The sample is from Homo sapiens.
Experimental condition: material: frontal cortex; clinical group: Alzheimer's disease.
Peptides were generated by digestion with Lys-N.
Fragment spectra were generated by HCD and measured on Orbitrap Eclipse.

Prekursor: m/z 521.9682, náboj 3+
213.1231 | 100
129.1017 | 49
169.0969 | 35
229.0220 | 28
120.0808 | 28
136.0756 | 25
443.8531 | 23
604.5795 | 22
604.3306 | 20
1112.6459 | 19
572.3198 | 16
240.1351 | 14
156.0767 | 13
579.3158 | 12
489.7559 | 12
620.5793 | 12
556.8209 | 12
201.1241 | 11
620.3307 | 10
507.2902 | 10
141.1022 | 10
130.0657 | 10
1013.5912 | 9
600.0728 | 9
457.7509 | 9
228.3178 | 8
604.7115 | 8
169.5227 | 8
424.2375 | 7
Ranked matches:
* KKPMSLASGLVPAAPP [highly likely, 90%]
Mods: none
Molecular formula: C71H122N18O19S
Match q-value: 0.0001
From protein: Microtubule-associated protein 4 (MAP4, P27816)
Protein positions: 738-753
Taxon: Homo sapiens
Measured neutral mass: 1562.883 Da
Marked peaks: 213.1231: y(2), 129.1017: b(2) 2+, 572.3198: b(5), 1013.5912: b(10), 507.2902: b(10) 2+, 1112.6459: b(11), 556.8209: b(11) 2+, 240.1351: internal PAA